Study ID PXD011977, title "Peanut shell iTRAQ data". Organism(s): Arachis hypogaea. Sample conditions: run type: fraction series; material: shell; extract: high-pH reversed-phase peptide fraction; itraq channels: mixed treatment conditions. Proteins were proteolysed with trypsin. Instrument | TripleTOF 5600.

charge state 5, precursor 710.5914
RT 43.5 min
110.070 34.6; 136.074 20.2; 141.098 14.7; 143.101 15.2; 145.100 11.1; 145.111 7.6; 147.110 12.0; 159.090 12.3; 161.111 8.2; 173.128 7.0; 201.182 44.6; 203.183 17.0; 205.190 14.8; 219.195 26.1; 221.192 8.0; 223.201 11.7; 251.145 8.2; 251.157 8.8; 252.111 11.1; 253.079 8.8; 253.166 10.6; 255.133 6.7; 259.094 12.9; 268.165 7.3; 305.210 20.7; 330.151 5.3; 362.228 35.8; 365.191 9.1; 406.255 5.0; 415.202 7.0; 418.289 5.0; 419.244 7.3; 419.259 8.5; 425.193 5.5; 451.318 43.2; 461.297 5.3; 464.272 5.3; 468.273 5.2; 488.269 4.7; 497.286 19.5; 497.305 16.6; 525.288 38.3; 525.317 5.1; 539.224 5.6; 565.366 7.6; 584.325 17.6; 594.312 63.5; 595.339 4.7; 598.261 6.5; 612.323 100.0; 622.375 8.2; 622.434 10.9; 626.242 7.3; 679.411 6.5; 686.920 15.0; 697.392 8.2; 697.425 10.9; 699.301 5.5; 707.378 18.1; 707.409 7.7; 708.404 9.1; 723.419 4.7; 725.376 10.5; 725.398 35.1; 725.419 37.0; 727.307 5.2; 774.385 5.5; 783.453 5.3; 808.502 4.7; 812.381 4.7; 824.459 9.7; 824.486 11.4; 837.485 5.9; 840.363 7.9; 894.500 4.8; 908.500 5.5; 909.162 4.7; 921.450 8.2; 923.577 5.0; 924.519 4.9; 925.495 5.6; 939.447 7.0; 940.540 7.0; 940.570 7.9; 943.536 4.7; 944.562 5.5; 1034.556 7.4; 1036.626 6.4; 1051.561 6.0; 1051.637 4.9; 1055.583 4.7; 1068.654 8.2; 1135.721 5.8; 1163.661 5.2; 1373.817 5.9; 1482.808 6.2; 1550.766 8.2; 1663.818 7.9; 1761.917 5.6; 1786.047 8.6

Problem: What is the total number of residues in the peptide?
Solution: 27 residues long.

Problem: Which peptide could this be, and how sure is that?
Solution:
- [iTRAQ8plex]-GYSLVTSGTENHLVLWDLRPLGLTGNK[iTRAQ8plex] (firm)

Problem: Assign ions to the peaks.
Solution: immonium H 110.070; immonium Y 136.074; immonium W 159.090; internal PLG 268.165; whole tag 305.210; b1 362.228; internal NHL 365.191; y1 451.318; a2 497.305; b2 525.288; y2 565.366; a3 584.325; b3-H2O 594.312; b3 612.323; y3 622.375; y10++ 686.920; b4-H2O 707.409; y4 723.419; b4 725.419; b5 824.486; y12++ 837.485; y22+++ 909.162; b8-H2O 1051.561; y16++ 1068.654; b12 1550.766; b13 1663.818

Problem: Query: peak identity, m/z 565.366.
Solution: At m/z 565.366 the ion is y2, which denotes the last 2 residues (NK), charge 1+.

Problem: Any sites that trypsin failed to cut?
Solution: Missed cleavages: none.

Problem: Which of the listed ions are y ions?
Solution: y1, y2, y3, y4, y10, y12, y16 and y22.

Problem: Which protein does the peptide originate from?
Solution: Serine hydroxymethyltransferase (A0A0A6ZDR9), residues 333 to 359; it is shared, with other genes numbering 1.